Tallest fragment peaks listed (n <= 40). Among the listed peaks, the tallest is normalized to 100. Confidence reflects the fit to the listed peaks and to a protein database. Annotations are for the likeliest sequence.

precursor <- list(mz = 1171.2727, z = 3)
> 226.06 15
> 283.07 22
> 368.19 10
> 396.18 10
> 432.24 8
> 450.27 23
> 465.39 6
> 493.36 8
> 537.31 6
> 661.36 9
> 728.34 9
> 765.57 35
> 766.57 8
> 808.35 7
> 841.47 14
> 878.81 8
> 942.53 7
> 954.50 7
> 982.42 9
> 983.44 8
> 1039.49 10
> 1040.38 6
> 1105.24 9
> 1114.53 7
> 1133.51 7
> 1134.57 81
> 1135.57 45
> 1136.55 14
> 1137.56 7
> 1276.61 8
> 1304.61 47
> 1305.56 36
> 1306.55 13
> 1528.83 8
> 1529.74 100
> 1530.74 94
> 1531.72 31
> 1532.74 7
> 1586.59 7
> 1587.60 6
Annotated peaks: none
ID: no reliable match
Neutral mass: 3510.796 Da

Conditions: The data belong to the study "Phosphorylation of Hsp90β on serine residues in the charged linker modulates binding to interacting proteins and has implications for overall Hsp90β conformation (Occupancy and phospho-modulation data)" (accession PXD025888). The sample was sourced from Homo sapiens. Instrument: Orbitrap Fusion. Fragments were measured at unit resolution, so match them within 0.5 m/z.